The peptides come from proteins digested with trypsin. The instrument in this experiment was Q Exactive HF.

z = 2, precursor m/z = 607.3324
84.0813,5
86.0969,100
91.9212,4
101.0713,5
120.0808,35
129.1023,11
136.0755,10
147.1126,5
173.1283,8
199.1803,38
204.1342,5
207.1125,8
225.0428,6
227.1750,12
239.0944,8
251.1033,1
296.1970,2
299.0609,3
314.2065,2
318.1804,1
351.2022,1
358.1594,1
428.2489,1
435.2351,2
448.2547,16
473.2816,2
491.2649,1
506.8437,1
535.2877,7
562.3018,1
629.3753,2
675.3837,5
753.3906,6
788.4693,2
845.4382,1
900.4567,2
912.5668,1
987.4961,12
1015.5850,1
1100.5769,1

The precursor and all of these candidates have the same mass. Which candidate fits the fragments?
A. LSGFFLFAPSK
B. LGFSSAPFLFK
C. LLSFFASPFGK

The answer is C. Tally of matched b and y ions: 2 for A, 3 for B and 11 for C.

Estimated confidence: near certain, 99%
Peak identities: 147.1126 [y(1)]; 204.1342 [y(2)]; 351.2022 [y(3)]; 448.2547 [y(4)]; 535.2877 [y(5)]; 753.3906 [y(7)]; 900.4567 [y(8)]; 987.4961 [y(9)]; 1100.5769 [y(10)]; 227.1750 [b(2)]; 314.2065 [b(3)]; 129.1023 [y(1)-H2O]; 296.1970 [b(3)-H2O]; 199.1803 [a(2)]; 84.0813 [Imm-K-NH3]; 86.0969 [Imm-L/I]; 120.0808 [Imm-F]